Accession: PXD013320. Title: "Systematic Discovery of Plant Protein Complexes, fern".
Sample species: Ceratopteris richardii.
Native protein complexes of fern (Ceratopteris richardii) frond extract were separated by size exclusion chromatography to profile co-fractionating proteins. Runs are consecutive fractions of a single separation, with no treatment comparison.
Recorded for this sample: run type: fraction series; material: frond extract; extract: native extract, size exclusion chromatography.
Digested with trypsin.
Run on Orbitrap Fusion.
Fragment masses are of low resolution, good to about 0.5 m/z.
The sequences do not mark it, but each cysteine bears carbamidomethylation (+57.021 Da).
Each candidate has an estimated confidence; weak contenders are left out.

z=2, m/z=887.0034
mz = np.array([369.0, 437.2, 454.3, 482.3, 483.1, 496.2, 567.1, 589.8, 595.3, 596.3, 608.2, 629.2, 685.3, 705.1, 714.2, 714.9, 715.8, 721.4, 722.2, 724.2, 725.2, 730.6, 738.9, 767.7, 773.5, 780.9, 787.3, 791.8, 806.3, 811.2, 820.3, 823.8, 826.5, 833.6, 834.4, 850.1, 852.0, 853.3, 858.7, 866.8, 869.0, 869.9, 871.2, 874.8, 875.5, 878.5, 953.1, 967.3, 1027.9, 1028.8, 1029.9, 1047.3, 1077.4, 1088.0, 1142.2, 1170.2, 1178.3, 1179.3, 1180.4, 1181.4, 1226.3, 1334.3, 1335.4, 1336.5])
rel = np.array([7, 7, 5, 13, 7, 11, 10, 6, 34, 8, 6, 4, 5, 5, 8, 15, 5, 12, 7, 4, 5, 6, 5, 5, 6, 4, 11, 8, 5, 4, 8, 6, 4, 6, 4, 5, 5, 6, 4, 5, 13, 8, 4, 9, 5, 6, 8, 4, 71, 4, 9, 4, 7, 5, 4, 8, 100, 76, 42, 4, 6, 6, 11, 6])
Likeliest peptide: VIIIGVPGAFTPTCSLK
Confidence in the match: 99%
Next best: n/a
PTMs: only the fixed ones | Formula: C82H137N19O22S | Calculated monoisotopic mass: 1771.9906 Da | Precursor mass error: +0.9 ppm | Intensity explained: 41% | Cleavages seen: 7 of 16 | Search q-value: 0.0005 | Observed mass: 1771.992 Da | Stretches of unproven order: V1-I3, I4-G5, P7-A9, T13-K17
Ions assigned: 608.2 y5, 705.1 y6, 806.3 y7, 1178.3 y11, 589.8 y11^2, 724.2 y14^2, 496.2 b5, 595.3 b6, 820.3 b9, 967.3 b10, 567.1 a6, 721.4 a8, 596.3 b6+i, 1179.3 y11+i